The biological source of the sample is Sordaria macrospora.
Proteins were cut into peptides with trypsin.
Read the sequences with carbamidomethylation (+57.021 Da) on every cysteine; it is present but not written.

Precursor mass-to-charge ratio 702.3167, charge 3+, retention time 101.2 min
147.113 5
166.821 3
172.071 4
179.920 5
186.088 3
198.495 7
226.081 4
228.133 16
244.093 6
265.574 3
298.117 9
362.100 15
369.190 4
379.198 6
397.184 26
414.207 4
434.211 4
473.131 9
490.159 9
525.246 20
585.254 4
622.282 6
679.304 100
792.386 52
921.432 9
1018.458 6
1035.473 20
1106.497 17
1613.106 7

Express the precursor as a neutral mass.
2103.928 Da, calculated as (m/z − 1.00728) × 3.

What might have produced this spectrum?
(-17.03)-QWVQMDDIANELGNETMK - confident, 99%

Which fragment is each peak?
679.304	y6
792.386	y7
397.184	b3
525.246	b4
1035.473	y9
228.133	int(VQ)
362.100	int(MDD)
298.117	b2
490.159	int(QMDD)
921.432	y8
622.282	y5
379.198	y3
244.093	int(NE)
147.113	y1
369.190	a3
226.081	int(NE-H2O)
172.071	int(GN)

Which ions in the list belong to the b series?
b2, b3 and b4.